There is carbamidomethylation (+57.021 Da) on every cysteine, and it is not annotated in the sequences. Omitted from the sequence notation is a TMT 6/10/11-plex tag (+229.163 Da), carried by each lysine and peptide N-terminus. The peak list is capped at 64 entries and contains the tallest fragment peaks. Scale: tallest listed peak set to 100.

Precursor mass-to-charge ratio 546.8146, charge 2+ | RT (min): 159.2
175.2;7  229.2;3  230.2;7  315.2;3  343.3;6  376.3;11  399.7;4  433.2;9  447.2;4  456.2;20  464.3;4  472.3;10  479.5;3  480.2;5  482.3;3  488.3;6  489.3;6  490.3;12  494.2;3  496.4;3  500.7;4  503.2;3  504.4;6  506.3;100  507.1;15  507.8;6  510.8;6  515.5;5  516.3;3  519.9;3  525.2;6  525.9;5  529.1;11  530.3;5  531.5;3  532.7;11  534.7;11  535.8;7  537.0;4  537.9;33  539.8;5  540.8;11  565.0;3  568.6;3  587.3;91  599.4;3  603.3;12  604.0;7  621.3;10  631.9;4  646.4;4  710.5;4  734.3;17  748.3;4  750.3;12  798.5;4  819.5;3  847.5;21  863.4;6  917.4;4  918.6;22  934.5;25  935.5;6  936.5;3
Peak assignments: 506.3 (y4); 587.3 (b3); 537.9 (parent-H2O++); 918.6 (b6); 847.5 (b5); 734.3 (b4); 750.3 (y6); 603.3 (y5-H2O); 621.3 (y5); 472.3 (b2); 175.2 (y1); 488.3 (y4-H2O); 343.3 (b1); 315.2 (a1); 229.2 (y2-NH3); 819.5 (a5)
Possible sequences: {"IEDFLAR": "secure, 99%"}
Modified residues: only the fixed ones
Molecular formula: C47[13C]4H82N11[15N]O14
Monoisotopic mass: 1091.6178 Da
Intensity explained: 54%
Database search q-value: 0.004
Organism: Rattus norvegicus
Residues whose order the peaks leave open: none

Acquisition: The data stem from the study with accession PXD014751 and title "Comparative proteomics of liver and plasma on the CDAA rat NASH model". The sample originates from Rattus norvegicus. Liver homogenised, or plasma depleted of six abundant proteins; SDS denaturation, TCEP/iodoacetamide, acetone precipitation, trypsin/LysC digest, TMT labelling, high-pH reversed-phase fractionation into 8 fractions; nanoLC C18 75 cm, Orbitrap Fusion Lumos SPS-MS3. Recorded for this sample: strain: Han Wistar (RjHan:WI); time: 12 weeks on diet; diet: CDAA and CSAA animals mixed in one TMT plex. Protein cleavage by trypsin. Acquisition details: instrument Orbitrap Fusion Lumos, fragmentation CID. Fragment m/z values are accurate only to about 0.5.